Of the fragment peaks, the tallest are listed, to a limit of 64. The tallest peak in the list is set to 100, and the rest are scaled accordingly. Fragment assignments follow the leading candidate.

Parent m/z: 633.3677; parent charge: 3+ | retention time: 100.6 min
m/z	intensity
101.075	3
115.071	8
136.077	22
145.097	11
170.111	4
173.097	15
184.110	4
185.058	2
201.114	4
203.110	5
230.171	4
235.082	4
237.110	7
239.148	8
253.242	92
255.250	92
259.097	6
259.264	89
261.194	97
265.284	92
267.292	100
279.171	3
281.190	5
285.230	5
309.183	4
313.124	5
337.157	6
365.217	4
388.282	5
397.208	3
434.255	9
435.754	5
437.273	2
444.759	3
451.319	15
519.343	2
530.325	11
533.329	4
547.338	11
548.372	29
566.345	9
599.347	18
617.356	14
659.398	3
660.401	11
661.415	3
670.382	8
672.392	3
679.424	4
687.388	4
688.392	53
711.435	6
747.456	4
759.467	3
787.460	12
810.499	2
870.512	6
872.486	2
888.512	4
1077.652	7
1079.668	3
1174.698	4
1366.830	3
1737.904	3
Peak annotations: 136.077 (imm. Y) | 451.319 (y1+) | 530.325 (b3+) | 548.372 (y2+) | 599.347 (b4-H2O+) | 617.356 (b4+) | 660.401 (a5+) | 670.382 (b5-H2O+) | 688.392 (b5+) | 711.435 (y3+) | 759.467 (a6+) | 787.460 (b6+) | 810.499 (y4+) | 888.512 (b7+)
Proposed peptide: [TMTpro]-GPASAVTAEVYPK[TMTpro] (99%)
Modifications: a TMTpro tag on the N-terminus and a TMTpro tag on K13; Chemical formula: C74[13C]14H142N16[15N]4O25; Matched intensity: 21%; Backbone bonds with an ion: 9 of 12; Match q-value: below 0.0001; Residues whose order the peaks leave open: G1-A3, A8-E9

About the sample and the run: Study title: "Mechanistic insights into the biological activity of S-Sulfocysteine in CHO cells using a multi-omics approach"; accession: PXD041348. Derived from Cricetulus griseus. Sample details: run type: fraction series; strain: CHO-K1 GS; material: cells; extract: tryptic peptides, high pH reversed-phase fraction; fraction: fraction 3. Proteolysis was carried out with trypsin. Acquisition was done on timsTOF Pro.